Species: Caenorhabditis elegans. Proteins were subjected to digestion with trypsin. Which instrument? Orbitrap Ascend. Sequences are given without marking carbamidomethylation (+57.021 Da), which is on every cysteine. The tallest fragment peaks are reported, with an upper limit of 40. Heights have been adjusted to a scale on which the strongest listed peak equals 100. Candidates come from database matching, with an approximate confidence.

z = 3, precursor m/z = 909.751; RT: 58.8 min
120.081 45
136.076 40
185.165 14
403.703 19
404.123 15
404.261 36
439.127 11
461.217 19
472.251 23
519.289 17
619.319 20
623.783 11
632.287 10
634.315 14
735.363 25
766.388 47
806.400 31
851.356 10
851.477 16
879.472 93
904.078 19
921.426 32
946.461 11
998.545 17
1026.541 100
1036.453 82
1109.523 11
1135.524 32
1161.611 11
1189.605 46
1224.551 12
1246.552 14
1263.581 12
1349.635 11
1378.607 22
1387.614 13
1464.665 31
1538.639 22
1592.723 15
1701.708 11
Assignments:
404.26	y3 +TRK
519.29	y4 +D
634.32	y5 +D
735.36	y6 +T
806.40	y7 +A
403.70	y7^2+
921.43	y8 +D
461.22	y8^2+
1036.45	y9 +D
1135.52	y10 +V
1263.58	y11 +Q
1378.61	y12 +D
1538.64	y13 +C
1701.71	y14 +Y
851.36	y14^2+
472.25	b4
619.32	b5 +F
766.39	b6 +F
879.47	b7 +L
1026.54	b8 +F
1189.61	b9 +Y
1349.64	b10 +C
1464.67	b11 +D
1592.72	b12 +Q
1246.55	y11-NH3
623.78	y11-NH3^2+
851.48	a7
998.55	a8
1161.61	a9
904.08	p-NH3^3+
404.12	int(CDQ)
439.13	int(YCD)
120.08	F immonium
136.08	Y immonium
Possible sequences:
* RISDFFLFYCDQVDDATDDTRK | near certain, 99%
Modified residues: only the fixed ones
Elemental formula: C119H175N31O41S
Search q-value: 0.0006
Source protein: Condensin complex subunit 1 (dpy-28, Q9U2M1)
Protein positions: 983-1004
Taxon: Caenorhabditis elegans
Observed mass: 2726.231 Da
Order not fixed by the main ion series: R1-D4, T20-K22